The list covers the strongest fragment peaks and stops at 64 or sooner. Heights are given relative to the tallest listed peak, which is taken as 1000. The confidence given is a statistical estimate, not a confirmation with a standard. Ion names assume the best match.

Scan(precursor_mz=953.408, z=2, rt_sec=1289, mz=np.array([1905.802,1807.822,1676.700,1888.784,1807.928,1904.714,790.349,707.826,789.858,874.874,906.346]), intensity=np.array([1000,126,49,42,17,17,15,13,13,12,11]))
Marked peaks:
m/z 1676.700: y14
m/z 789.858: y14-H3PO4^2
m/z 1905.802: precursor
Match: ASAPS[+79.9663]PNAQVAC[+57.0215]DHC[+57.0215]LK
Confidence in the match: 0.60
Measured neutral mass: 1904.801 Da

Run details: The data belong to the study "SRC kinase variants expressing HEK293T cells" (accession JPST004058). Sample organism: Homo sapiens. Sample details: strain: HEK293T; material: cell lysate; extract: TiO2 phosphopeptide enrichment. The sample was digested using trypsin.